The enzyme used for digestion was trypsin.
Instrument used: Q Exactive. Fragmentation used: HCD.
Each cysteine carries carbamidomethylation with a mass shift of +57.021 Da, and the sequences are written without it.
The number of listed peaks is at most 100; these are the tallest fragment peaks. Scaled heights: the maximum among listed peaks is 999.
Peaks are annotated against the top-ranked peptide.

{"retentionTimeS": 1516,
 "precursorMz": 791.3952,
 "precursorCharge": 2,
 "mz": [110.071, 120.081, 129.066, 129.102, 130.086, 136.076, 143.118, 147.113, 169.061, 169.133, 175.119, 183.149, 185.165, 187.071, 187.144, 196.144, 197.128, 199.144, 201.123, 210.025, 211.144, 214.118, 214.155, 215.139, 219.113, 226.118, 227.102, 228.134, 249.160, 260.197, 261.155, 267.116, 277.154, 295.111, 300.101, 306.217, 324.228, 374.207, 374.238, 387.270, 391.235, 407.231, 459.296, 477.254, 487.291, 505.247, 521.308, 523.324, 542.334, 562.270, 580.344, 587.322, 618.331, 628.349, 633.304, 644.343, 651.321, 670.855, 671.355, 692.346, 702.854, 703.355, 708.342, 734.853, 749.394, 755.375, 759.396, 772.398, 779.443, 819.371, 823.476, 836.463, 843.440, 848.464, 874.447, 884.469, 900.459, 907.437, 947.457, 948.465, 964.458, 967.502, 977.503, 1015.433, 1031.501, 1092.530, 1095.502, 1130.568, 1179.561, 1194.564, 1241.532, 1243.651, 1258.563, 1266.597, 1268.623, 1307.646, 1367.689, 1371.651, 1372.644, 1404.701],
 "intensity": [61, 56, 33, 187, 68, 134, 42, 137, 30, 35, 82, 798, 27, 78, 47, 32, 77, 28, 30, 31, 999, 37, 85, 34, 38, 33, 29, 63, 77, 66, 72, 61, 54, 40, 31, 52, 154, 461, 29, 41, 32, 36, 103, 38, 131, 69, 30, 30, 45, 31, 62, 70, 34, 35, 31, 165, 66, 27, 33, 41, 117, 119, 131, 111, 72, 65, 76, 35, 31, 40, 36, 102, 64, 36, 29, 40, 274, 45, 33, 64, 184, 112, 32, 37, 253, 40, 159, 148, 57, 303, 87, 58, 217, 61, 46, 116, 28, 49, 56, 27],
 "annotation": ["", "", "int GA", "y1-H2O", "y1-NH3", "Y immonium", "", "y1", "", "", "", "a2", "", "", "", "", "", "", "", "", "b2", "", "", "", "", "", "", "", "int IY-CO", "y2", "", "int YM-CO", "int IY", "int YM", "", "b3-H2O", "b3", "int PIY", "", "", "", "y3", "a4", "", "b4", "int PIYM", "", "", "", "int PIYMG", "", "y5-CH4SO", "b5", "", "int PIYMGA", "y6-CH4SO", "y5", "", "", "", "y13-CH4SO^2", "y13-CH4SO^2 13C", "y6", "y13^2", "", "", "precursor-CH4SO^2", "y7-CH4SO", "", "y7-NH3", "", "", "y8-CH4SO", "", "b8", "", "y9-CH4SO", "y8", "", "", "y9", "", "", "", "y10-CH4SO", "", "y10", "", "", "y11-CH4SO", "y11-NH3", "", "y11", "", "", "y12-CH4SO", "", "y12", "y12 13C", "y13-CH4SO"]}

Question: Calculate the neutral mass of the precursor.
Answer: 1580.776 Da, found by subtracting 1.00728 from the m/z and multiplying the difference by 2.

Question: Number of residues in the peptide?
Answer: It contains 14 residues.

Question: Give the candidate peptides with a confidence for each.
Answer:
1) IPIYMGAQGPM[Oxidation]M[Oxidation]LK [99%]